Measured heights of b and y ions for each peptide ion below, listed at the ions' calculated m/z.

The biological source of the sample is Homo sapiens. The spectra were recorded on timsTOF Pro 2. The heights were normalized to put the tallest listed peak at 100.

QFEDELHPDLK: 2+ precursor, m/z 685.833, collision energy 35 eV
472.277 100 y4
520.204 22 b4
609.336 50 y5
649.246 30 b5
722.420 51 y6
762.330 21 b6
851.462 50 y7
899.389 36 b7
966.489 24 y8
1095.532 54 y9
1111.469 15 b9
1224.553 22 b10
1242.600 12 y10

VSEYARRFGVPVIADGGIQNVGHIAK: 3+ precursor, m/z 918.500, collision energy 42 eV
331.234 53 y3
830.944 51 b15++
866.484 36 y8
1093.611 39 y11
1115.092 100 b21++
1143.603 52 b22++
1268.675 42 b24++

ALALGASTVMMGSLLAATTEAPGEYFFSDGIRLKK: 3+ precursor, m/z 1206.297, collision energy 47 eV
185.128 99 b2
256.166 89 b3
369.250 61 b4
426.271 100 b5
497.308 80 b6
532.317 67 y9++
584.340 97 b7
685.388 63 b8
687.382 47 y11++
714.498 73 y6
784.456 64 b9
828.941 53 y14++
915.497 26 b10
928.981 63 y16++
1030.028 62 y18++
1046.537 53 b11
1065.547 63 y19++
1101.066 95 y20++
1103.559 51 b12
1157.608 94 y21++
1190.591 37 b13
1214.150 37 y22++
1257.666 63 y23++
1286.176 66 y24++
1303.675 32 b14
1351.697 32 y25++
1416.759 62 b15
1417.217 55 y26++
1466.751 99 y27++
1487.796 40 b16
1517.275 57 y28++
1624.820 60 y31++

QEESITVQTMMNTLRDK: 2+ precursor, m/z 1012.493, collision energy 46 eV
474.183 94 b4
531.325 95 y4
746.416 100 y6
877.456 92 y7
1008.497 77 y8
1109.544 55 y9
1237.603 46 y10
1336.671 75 y11
1437.719 73 y12

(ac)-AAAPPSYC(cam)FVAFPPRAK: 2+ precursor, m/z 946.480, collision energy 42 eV
256.129 94 b3
568.357 77 y5
786.462 60 y7
860.361 100 b8
1032.599 67 y9
1442.725 98 y12